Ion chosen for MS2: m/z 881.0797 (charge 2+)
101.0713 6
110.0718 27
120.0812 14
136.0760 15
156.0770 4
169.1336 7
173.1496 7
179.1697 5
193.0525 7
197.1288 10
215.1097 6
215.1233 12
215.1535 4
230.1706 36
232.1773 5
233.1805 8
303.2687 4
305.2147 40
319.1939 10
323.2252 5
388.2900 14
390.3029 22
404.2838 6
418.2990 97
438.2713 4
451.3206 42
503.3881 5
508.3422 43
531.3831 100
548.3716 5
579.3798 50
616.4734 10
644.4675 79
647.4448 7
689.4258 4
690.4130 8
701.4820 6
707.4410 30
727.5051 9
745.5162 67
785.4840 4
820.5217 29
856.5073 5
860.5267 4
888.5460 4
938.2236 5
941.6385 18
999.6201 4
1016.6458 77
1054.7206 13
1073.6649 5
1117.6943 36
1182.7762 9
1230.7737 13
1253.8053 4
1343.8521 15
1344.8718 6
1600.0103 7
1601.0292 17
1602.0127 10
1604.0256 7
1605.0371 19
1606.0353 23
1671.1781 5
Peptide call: (+304.21)-LLITPVLQAGK(+304.21) 99%
Modifications: a TMTpro tag on the N-terminus and a TMTpro tag on K11
Formula: C70[13C]14H147N15[15N]4O20
Monoisotopic mass: 1760.1421 Da
Precursor mass error: +1.6 ppm
Backbone bonds with an ion: 9 of 10
Protein: Lysosomal alpha-glucosidase (GAA, P10253)
Stretches of unproven order: P5-V6
Annotated peaks:
101.0713	immonium Q
169.1336	internal-PV-CO
197.1288	internal-PV
305.2147	tag ion
390.3029	a1
418.2990	b1
438.2713	internal-PVLQ
451.3206	y1
503.3881	a2
508.3422	y2
531.3831	b2
579.3798	y3
616.4734	a3
644.4675	b3
689.4258	y4-H2O
690.4130	y4-NH3
707.4410	y4
727.5051	b4-H2O
745.5162	b4
820.5217	y5
941.6385	b6
999.6201	y7-NH3
1016.6458	y7
1054.7206	b7
1117.6943	y8
1182.7762	b8
1230.7737	y9
1343.8521	y10

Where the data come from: Organism(s): Homo sapiens. Conditions of this sample: material: cells; health: childhood B cell precursor acute lymphoblastic leukemia; extract: soluble protein after heat treatment; fraction: 55. The proteins had been digested by trypsin. The peptide ions were fragmented by HCD; the mass spectrometer was Q Exactive HF.